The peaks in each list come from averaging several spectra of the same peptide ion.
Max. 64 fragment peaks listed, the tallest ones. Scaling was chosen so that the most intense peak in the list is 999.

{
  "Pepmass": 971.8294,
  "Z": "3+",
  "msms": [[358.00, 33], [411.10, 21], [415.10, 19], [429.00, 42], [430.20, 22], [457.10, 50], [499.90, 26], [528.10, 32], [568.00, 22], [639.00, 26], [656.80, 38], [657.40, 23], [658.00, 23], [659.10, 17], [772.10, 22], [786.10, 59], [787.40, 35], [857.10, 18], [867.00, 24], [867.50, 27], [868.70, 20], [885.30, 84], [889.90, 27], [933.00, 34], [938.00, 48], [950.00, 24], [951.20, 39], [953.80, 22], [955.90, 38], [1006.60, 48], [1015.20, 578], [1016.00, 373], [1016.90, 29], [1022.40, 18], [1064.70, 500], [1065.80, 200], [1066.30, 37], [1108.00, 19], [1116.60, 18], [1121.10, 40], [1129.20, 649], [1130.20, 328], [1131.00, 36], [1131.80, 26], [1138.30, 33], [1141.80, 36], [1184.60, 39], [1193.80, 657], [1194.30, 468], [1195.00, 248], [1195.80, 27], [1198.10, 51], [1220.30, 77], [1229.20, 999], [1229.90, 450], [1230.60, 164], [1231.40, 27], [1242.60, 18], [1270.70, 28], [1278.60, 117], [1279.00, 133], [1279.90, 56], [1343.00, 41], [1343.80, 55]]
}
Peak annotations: 1064.70 -> y20 2+ | 1129.20 -> y21 2+ +E | 1193.80 -> y22 2+ +E | 1229.20 -> y23 2+ +A | 1279.00 -> y24 2+ +V | 1343.00 -> y25 2+ +E | 358.00 -> b3 +LDE | 457.10 -> b4 +V | 528.10 -> b5 +A | 657.40 -> b6 +E | 786.10 -> b7 +E | 885.30 -> b8 +V | 950.00 -> b18 2+ | 1015.20 -> y19 2+ or y9
Proposed sequence: LDEVAEEVPVALVYNGISHVVM(ox)MASPK 50%; or LDEVAEEVPVALVYNGISHVVMM(ox)ASPK 40%
Protein's organism: Escherichia coli

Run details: Taxonomy: Escherichia coli. Fragmentation: CID. Fragment m/z values are accurate only to about 0.5.